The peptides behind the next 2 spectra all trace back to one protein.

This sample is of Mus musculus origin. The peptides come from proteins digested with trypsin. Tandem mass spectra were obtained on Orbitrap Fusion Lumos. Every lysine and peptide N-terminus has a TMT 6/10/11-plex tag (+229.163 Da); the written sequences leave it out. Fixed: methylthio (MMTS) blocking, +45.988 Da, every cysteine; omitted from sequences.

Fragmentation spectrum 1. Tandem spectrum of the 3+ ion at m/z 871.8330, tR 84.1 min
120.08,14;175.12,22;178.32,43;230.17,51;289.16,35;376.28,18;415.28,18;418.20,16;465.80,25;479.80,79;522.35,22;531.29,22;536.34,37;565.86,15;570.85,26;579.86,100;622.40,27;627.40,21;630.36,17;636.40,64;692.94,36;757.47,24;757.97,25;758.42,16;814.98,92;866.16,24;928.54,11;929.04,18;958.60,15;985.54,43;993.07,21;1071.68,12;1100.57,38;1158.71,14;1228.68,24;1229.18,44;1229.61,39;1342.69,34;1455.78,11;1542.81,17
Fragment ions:
y1+ 175.12
cleaved tag 230.17
y2+ 289.16
b3++ 415.28
y3+ 418.20
b4++ 479.80
y4+ 531.29
b5++ 536.34
b6-H2O++ 570.85
b6++ 579.86
b7-H2O++ 627.40
y5+ 630.36
b7++ 636.40
b8++ 692.94
b9++ 757.47
b9++ M+1 757.97
y6+ 758.42
b10++ 814.98
p-NH3+++ 866.16
b12++ 928.54
b12++ M+1 929.04
b4+ 958.60
y8+ 985.54
b5+ 1071.68
y9+ 1100.57
b6+ 1158.71
y10+ 1229.61
y11+ 1342.69
y12+ 1455.78
y13+ 1542.81
Best candidate: LKEEISLLEDLNQVIENR
Confidence: 99%

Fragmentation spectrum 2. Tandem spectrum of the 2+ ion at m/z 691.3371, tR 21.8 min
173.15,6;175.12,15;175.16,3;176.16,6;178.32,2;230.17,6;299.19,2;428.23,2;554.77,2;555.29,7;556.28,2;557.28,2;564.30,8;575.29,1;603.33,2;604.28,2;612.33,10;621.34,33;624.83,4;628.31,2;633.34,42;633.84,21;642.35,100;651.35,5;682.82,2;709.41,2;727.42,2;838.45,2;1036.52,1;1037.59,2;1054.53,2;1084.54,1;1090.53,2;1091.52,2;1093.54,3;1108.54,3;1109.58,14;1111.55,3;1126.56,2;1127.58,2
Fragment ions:
y1+ 175.12
cleaved tag 230.17
b2-H3PO4+ 428.23
b8-H3PO4++ 555.29
b3-H3PO4+ 557.28
b8++ 604.28
b4-H3PO4+ 628.31
p-H3PO4++ 642.35
p-NH3++ 682.82
y6-H2O+ 709.41
y6+ 727.42
b6-H3PO4+ 838.45
b8-H3PO4+ 1109.58
Best candidate: S(+79.97)EEAPLRDR
Confidence: 99%

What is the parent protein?
Sarcalumenin (Srl, Q7TQ48).

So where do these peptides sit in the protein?
SEEAPLRDR (26-34), LKEEISLLEDLNQVIENR (307-324).

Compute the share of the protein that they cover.
Of the 472 residues in the protein, the peptides cover 27, or 6%.